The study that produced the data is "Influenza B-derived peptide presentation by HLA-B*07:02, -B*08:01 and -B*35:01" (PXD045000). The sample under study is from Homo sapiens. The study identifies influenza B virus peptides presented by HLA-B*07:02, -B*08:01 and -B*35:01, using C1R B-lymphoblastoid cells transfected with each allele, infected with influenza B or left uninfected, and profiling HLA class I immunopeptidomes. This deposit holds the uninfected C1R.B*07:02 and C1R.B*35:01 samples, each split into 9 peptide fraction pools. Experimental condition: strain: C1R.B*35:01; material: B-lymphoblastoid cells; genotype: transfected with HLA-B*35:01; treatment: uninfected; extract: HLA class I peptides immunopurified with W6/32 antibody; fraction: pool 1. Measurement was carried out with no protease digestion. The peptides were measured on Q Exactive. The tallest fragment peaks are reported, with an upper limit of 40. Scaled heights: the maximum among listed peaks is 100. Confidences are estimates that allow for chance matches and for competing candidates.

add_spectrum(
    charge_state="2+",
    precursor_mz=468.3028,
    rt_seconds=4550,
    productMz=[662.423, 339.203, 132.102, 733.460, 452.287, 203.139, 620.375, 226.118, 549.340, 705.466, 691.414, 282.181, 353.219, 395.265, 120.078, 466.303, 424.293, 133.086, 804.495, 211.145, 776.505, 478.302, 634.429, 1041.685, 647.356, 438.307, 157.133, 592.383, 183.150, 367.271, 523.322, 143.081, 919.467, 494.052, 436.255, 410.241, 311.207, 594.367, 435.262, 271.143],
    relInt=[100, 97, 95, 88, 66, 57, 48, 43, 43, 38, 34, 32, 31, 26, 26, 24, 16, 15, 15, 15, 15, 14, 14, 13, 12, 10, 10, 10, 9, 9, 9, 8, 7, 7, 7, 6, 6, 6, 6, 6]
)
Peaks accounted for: y1 at 132.102, a2 at 183.150, y2 at 203.139, b2 at 211.145, int(APG) at 226.118, b3 at 282.181, int(APGL) at 339.203, b5 at 436.255, int(PGLAL) at 452.287, int(PGLALA) at 523.322, b6 at 549.340, a7 at 592.383, b7 at 620.375, a8 at 705.466, b8 at 733.460, a9 at 776.505, b9 at 804.495
Top candidate: LPAPGLALAL (possible); or LPQLPLAAL (possible)